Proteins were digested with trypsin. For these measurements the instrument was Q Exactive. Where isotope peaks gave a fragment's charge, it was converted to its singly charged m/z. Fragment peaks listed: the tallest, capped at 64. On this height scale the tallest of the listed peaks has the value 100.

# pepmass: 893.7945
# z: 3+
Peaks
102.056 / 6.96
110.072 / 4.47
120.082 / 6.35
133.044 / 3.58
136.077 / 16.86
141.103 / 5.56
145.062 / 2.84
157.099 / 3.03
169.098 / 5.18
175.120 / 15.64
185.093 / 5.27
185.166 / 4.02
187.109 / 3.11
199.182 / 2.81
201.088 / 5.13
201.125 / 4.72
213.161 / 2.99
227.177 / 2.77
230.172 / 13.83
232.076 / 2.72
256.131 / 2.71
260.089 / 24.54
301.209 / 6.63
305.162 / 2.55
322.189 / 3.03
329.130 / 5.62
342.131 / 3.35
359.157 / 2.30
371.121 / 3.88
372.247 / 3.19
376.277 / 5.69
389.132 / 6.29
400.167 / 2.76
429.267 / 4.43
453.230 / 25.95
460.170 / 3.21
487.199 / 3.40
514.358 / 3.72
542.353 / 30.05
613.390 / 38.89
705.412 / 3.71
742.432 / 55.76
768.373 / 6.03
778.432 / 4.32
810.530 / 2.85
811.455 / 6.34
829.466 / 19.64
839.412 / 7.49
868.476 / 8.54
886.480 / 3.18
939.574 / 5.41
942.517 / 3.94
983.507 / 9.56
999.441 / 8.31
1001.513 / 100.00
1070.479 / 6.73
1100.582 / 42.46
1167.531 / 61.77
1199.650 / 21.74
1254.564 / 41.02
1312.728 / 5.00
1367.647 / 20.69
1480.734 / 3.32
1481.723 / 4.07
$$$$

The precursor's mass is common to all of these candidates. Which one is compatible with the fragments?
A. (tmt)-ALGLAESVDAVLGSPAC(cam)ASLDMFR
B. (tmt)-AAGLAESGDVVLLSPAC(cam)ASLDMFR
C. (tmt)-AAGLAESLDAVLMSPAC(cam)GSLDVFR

Answer: B

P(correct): 0.99
Peaks accounted for: immonium E = 102.056 | immonium F = 120.082 | immonium C(cam) = 133.044 | int PA-CO = 141.103 | int SG = 145.062 | int SP-CO = 157.099 | int PA = 169.098 | y1 = 175.120 | int SP = 185.093 | int VL-CO = 185.166 | int LL-CO = 199.182 | int AE = 201.088 | int LS = 201.125 | int VL = 213.161 | int LL = 227.177 | intact tag = 230.172 | int AC(cam) = 232.076 | int SPA = 256.131 | int SGD = 260.089 | b1 = 301.209 | y2-NH3 = 305.162 | y2 = 322.189 | int PAC(cam) = 329.130 | int SGDV = 359.157 | b2 = 372.247 | int ESGD = 389.132 | int PAC(cam)A = 400.167 | b3 = 429.267 | y3 = 453.230 | int PAC(cam)AS = 487.199 | a4 = 514.358 | b4 = 542.353 | b5 = 613.390 | b6 = 742.432 | y6 = 768.373 | b7-H2O = 811.455 | b7 = 829.466 | y7 = 839.412 | b8-H2O = 868.476 | b8 = 886.480 | b9-H2O = 983.507 | y8 = 999.441 | b9 = 1001.513 | y9 = 1070.479 | b10 = 1100.582 | y10 = 1167.531 | b11 = 1199.650 | y11 = 1254.564 | b12 = 1312.728 | y12 = 1367.647 | y13 = 1480.734